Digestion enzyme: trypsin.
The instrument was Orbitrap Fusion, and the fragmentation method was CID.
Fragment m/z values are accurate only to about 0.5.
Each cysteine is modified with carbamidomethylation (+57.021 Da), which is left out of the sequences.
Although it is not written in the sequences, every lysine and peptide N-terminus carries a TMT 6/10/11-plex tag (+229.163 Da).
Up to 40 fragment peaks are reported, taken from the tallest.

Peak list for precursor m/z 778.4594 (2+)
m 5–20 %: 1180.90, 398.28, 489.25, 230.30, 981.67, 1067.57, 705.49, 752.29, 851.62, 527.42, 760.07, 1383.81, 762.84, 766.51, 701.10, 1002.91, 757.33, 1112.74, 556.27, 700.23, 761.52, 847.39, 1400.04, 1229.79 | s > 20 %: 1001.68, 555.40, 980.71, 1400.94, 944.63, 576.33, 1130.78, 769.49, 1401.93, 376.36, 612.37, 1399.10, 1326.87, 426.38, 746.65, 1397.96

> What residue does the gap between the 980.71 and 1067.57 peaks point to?
Observed difference: 86.86. Matching residue: serine (S). Residue mass: 87.03.

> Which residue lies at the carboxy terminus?
Lysine (K).

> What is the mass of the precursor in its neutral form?
It comes to 1554.904 Da, via (m/z − 1.00728) × 2.

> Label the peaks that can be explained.
376.36 y1 +K; 489.25 y2 +L; 576.33 y3 +S; 705.49 y4 +E; 847.39 y6 +AA; 944.63 y7 +P; 1001.68 y8 +G; 1130.78 y9 +E; 1229.79 y10 +V; 426.38 b2 +PV; 555.40 b3 +E; 612.37 b4 +G; 851.62 b7 +PAA; 980.71 b8 +E; 1067.57 b9 +S; 1180.90 b10 +L; 1112.74 y9-H2O; 398.28 a2; 527.42 a3; 769.49 precursor-H2O^2+; 556.27 b3 iso1; 981.67 b8 iso1

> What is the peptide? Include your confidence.
PVEGPAAESLK - very high, 99%

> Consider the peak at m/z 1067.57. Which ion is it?
Peak m/z 1067.57 -> b9: the first 9 residues (PVEGPAAES), charge 1+.

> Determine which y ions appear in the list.
y1, y2, y3, y4, y6, y7, y8, y9 and y10.